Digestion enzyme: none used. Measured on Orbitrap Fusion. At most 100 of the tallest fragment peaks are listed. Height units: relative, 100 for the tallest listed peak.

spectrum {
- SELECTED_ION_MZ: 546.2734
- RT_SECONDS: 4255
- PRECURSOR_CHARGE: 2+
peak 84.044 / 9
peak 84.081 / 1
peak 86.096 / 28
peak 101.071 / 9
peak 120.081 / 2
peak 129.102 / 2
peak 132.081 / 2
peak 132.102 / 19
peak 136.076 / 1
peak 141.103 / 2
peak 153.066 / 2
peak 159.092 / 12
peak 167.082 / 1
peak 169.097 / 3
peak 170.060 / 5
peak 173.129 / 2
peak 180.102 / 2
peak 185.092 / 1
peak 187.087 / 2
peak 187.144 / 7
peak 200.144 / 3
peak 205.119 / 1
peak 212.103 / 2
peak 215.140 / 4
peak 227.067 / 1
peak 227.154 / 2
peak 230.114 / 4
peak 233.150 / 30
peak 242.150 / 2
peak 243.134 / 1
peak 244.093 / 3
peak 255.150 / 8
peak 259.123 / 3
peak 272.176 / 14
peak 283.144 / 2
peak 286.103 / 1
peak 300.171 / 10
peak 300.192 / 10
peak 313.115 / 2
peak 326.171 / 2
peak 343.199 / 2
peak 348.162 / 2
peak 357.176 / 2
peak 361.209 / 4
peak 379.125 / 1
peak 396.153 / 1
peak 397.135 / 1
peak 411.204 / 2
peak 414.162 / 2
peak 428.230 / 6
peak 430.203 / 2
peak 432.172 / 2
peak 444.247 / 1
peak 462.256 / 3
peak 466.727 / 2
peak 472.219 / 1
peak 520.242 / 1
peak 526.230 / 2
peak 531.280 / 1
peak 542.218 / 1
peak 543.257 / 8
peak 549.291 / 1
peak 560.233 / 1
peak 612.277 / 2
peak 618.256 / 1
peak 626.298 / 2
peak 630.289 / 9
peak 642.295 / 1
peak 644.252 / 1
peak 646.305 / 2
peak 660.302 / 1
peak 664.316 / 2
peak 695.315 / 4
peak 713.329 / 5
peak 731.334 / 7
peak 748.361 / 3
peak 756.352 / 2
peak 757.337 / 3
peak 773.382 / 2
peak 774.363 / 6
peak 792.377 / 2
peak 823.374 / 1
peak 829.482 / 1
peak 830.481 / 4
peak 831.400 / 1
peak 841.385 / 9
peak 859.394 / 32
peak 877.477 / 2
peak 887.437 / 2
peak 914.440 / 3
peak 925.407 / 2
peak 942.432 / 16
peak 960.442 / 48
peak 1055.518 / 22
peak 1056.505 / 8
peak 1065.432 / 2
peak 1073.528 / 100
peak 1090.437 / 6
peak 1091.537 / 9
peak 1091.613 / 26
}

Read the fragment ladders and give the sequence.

With a charge of 2+, the precursor at m/z 546.2734 amounts to 1090.532 Da as a neutral molecule.

Starting from water plus a proton (19.018), the y series reads from the C-terminus:
y1 132.102: +113.084 = L/I
y2 233.150: +101.048 = T
y3 361.209: +128.059 = Q
y4 462.256: +101.047 = T
y5 549.291: +87.035 = S
y6 664.316: +115.025 = D
y7 792.377: +128.061 = Q
Last y -> MH+ (whole peptide): 299.16 = a gap that could be L/I + W

b ladder, starting at 1.007 for a proton, read from the N-terminus:
b2 300.171: +299.164 = a gap that could be L/I + W
b3 428.230: +128.059 = Q
b4 543.257: +115.027 = D
b5 630.289: +87.032 = S
b6 731.334: +101.045 = T
b7 859.394: +128.060 = Q
b8 960.442: +101.048 = T
What remains between the final b ion and the whole peptide (MH+, less water)? 113.09 = L/I

These singly charged ions give only part of the sequence: <299.164>QDSTQTL. L = Leu or Ile.

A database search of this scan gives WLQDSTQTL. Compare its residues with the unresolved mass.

WL accounts for the 299.164 gap (calc. 299.163).
Total: 1090.529 Da calculated, 1090.532 Da from the precursor.

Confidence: confident, 99%
Peak assignments:
| m/z | ion |
|---|---|
| 84.044 | imm Q-17 |
| 86.096 | imm L/I |
| 101.071 | imm Q |
| 132.102 | y(1) |
| 159.092 | imm W |
| 212.103 | int. TQ-18 |
| 215.140 | y(2)-18 |
| 230.114 | int. TQ |
| 233.150 | y(2) |
| 242.150 | int. LQ |
| 244.093 | int. QD |
| 272.176 | a(2) |
| 300.171 | b(2) |
| 343.199 | y(3)-18 |
| 357.176 | int. LQD |
| 361.209 | y(3) |
| 411.204 | b(3)-17 |
| 428.230 | b(3) |
| 432.172 | int. QDST |
| 444.247 | y(4)-18 |
| 462.256 | y(4) |
| 526.230 | b(4)-17 |
| 531.280 | y(5)-18 |
| 543.257 | b(4) |
| 549.291 | y(5) |
| 612.277 | b(5)-18 |
| 630.289 | b(5) |
| 646.305 | y(6)-18 |
| 664.316 | y(6) |
| 713.329 | b(6)-18 |
| 731.334 | b(6) |
| 774.363 | y(7)-18 |
| 792.377 | y(7) |
| 831.400 | a(7) |
| 841.385 | b(7)-18 |
| 859.394 | b(7) |
| 942.432 | b(8)-18 |
| 960.442 | b(8) |
| 1091.537 | precursor |